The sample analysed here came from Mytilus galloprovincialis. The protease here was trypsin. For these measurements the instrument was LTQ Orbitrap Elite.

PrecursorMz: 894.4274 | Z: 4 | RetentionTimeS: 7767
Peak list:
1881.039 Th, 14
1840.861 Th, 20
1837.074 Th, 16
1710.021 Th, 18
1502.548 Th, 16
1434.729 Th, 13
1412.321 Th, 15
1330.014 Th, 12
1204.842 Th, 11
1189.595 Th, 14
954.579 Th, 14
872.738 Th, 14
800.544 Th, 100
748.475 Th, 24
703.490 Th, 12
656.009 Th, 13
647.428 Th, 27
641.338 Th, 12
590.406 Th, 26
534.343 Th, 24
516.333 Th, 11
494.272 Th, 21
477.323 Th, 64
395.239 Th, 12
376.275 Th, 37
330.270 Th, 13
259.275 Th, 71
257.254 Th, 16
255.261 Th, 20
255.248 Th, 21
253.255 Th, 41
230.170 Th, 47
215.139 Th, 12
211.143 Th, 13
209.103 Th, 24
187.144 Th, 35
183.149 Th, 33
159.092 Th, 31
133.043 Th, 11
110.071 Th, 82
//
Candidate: TLAHAFFPGSHDISGDTHFDDDEQWTLGTK[TMT6plex]
Probability correct: 90%
Modified residues: a TMT 6/10/11-plex tag on K30 | Molecular formula: C157[13C]4H229N40[15N]O52 | Matched intensity: 41% | Bonds covered: 8 of 29 | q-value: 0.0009
Peak labels: y1 (376.275), y2 (477.323), y3 (534.343), y4 (647.428), y5 (748.475), b2 (215.139), b5 (494.272), b6 (641.338), y3-H2O (516.333), a2 (187.144), imm(H) (110.071), imm(W) (159.092), whole tag (230.170)